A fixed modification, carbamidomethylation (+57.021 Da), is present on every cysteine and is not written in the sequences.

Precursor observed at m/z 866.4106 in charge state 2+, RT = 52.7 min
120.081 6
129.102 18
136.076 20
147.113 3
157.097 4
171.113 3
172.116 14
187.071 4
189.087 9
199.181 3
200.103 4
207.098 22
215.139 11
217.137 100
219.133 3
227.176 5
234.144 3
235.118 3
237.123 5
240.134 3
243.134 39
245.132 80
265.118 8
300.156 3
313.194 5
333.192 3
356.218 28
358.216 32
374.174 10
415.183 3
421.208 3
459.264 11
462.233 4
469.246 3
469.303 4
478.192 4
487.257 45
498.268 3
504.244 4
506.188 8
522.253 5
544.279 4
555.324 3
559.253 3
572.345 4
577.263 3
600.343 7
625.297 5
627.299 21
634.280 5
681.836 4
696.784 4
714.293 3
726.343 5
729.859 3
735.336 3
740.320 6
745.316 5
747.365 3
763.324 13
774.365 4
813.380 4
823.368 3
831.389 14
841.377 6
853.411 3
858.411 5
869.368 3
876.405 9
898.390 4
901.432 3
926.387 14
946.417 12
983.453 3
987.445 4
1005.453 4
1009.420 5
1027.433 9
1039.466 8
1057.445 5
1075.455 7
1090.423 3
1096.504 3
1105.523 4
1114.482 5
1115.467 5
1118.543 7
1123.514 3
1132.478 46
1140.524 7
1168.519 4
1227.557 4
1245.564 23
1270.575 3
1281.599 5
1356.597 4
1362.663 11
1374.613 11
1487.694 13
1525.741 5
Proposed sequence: MILELGEDGFKEYTS
Certainty: 99%
Alternative assignments: none
PTMs: none | Formula: C77H118N16O27S | Calculated mass: 1730.8073 Da | Backbone bonds with an ion: 11 of 14 | From protein: Mitochondrial genome maintenance exonuclease 1 (MGME1, Q9BQP7) | Protein positions: 156-170 | Organism: Homo sapiens | Residues whose order the peaks leave open: M1-I2, K11-E12, T14-S15
Ions assigned:
m/z 120.081: imm F
m/z 136.076: imm Y
m/z 171.113: LG internal
m/z 187.071: GE internal
m/z 189.087: y2-H2O
m/z 199.181: IL-CO internal
m/z 207.098: y2
m/z 215.139: LE-CO internal
m/z 217.137: a2
m/z 227.176: IL internal
m/z 237.123: YT-CO internal
m/z 243.134: LE internal
m/z 245.132: b2
m/z 265.118: YT internal
m/z 300.156: ELG internal
m/z 333.192: GFK internal
m/z 356.218: ILE internal
m/z 358.216: b3
m/z 415.183: LGED internal
m/z 421.208: KEY internal
m/z 459.264: a4
m/z 462.233: GFKE internal
m/z 469.246: b4-H2O
m/z 469.303: ILEL internal
m/z 487.257: b4
m/z 522.253: KEYT internal
m/z 572.345: a5
m/z 600.343: b5
m/z 627.299: y5
m/z 681.836: b12++
m/z 735.336: y13-H2O++
m/z 774.365: y6
m/z 813.380: y7-H2O
m/z 831.389: y7
m/z 901.432: b8
m/z 946.417: y8
m/z 1057.445: y9-H2O
m/z 1075.455: y9
m/z 1105.523: b10
m/z 1132.478: y10
m/z 1227.557: y11-H2O
m/z 1245.564: y11
m/z 1356.597: y12-H2O
m/z 1362.663: b12
m/z 1374.613: y12
m/z 1487.694: y13

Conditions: Organism of origin: Homo sapiens. Precursor fragmentation: HCD.